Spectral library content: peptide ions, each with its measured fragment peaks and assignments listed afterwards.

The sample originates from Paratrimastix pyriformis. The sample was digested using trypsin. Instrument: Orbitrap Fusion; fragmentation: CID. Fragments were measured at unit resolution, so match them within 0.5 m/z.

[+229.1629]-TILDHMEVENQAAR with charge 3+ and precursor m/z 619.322
m/z=225.24 h=0.01;
m/z=236.20 h=0.01;
m/z=246.19 h=0.03 ion=y(2);
m/z=261.15 h=0.04;
m/z=269.08 h=0.02;
m/z=317.27 h=0.04 ion=y(3);
m/z=360.14 h=0.02;
m/z=382.21 h=0.03;
m/z=383.34 h=0.02;
m/z=391.33 h=0.19;
m/z=396.27 h=0.06;
m/z=405.27 h=0.93 ion=b(5)++;
m/z=405.95 h=0.09;
m/z=444.33 h=0.03 ion=b(2);
m/z=445.28 h=0.05 ion=y(4);
m/z=456.75 h=0.09;
m/z=461.76 h=0.05;
m/z=470.81 h=0.27 ion=b(6)++;
m/z=471.64 h=0.02;
m/z=515.60 h=0.02;
m/z=521.22 h=0.11;
m/z=524.28 h=0.05 ion=y(9)++;
m/z=526.26 h=0.13 ion=b(7)-H2O++;
m/z=535.27 h=1.00 ion=b(7)++;
m/z=536.35 h=0.05;
m/z=557.41 h=0.06 ion=b(3);
m/z=559.39 h=0.26 ion=y(5);
m/z=562.00 h=0.02;
m/z=570.84 h=0.09;
m/z=574.42 h=0.03;
m/z=575.77 h=0.05;
m/z=583.86 h=0.03 ion=y(10)-H2O++;
m/z=584.82 h=0.37 ion=b(8)++;
m/z=587.13 h=0.03;
m/z=592.78 h=0.22 ion=y(10)++;
m/z=593.53 h=0.02;
m/z=607.47 h=0.19;
m/z=608.41 h=0.02;
m/z=613.38 h=0.37 ion=prec-H2O+++;
m/z=635.21 h=0.02;
m/z=640.35 h=0.03;
m/z=649.37 h=0.19 ion=b(9)++;
m/z=670.36 h=0.02 ion=y(6)-H2O;
m/z=671.34 h=0.05 ion=y(6)-NH3;
m/z=672.42 h=0.79 ion=b(4);
m/z=688.40 h=0.48 ion=y(6);
m/z=706.39 h=0.08 ion=b(10)++;
m/z=714.82 h=0.02;
m/z=761.46 h=0.02 ion=b(11)-H2O++;
m/z=770.45 h=0.11 ion=b(11)++ or y(7)-NH3;
m/z=787.40 h=0.52 ion=y(7);
m/z=788.53 h=0.05 ion=y(7) isotope;
m/z=791.53 h=0.05 ion=b(5)-H2O;
m/z=797.31 h=0.03;
m/z=806.02 h=0.10 ion=b(12)++;
m/z=808.53 h=0.02;
m/z=809.45 h=0.25 ion=b(5);
m/z=810.54 h=0.02 ion=b(5) isotope;
m/z=841.59 h=0.06 ion=b(13)++;
m/z=850.89 h=0.06;
m/z=898.45 h=0.10 ion=y(8)-H2O;
m/z=899.43 h=0.04 ion=y(8)-H2O isotope;
m/z=916.60 h=0.71 ion=y(8);
m/z=1047.72 h=0.29 ion=y(9)
Confidence: 0.99

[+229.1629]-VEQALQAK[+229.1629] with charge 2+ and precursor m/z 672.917
m/z=230.25 h=0.35;
m/z=301.29 h=0.15 ion=a(1);
m/z=329.26 h=0.15 ion=b(1);
m/z=370.07 h=0.16;
m/z=376.33 h=0.50 ion=y(1);
m/z=443.91 h=0.31;
m/z=447.33 h=0.36 ion=y(2);
m/z=458.34 h=0.39 ion=b(2);
m/z=459.27 h=0.17;
m/z=502.02 h=0.42;
m/z=504.82 h=0.14;
m/z=522.91 h=0.18;
m/z=525.47 h=0.67;
m/z=558.40 h=0.22 ion=a(3) or y(3)-NH3;
m/z=561.51 h=0.17;
m/z=575.41 h=0.36 ion=y(3);
m/z=586.30 h=0.28 ion=b(3);
m/z=592.91 h=0.33;
m/z=606.94 h=0.60;
m/z=610.89 h=0.18;
m/z=613.60 h=0.20;
m/z=615.48 h=0.32;
m/z=616.54 h=0.22;
m/z=624.01 h=0.17;
m/z=631.07 h=0.15;
m/z=631.87 h=0.23;
m/z=632.58 h=0.21;
m/z=633.34 h=0.25;
m/z=639.69 h=0.20;
m/z=640.99 h=0.92;
m/z=645.41 h=0.21;
m/z=646.22 h=0.19;
m/z=648.36 h=0.52;
m/z=651.63 h=0.81;
m/z=652.94 h=0.15;
m/z=655.17 h=0.34;
m/z=656.10 h=0.28;
m/z=656.86 h=0.39;
m/z=657.53 h=0.39 ion=b(4);
m/z=660.99 h=0.23;
m/z=661.62 h=0.26;
m/z=664.32 h=1.00 ion=prec-H2O++;
m/z=688.64 h=0.21 ion=y(4);
m/z=701.54 h=0.16;
m/z=713.53 h=0.46;
m/z=759.40 h=0.34 ion=y(5);
m/z=770.36 h=0.28 ion=b(5);
m/z=784.04 h=0.17;
m/z=804.41 h=0.49;
m/z=805.29 h=0.16;
m/z=815.37 h=0.18;
m/z=844.18 h=0.15;
m/z=848.13 h=0.19;
m/z=887.63 h=0.42 ion=y(6);
m/z=898.58 h=0.40 ion=b(6);
m/z=917.42 h=0.20;
m/z=969.59 h=0.28 ion=b(7);
m/z=1016.59 h=0.38 ion=y(7);
m/z=1115.66 h=0.24;
m/z=1186.69 h=0.46;
m/z=1187.71 h=0.26;
m/z=1188.78 h=0.18;
m/z=1189.86 h=0.53;
m/z=1190.91 h=0.48
Confidence: 0.99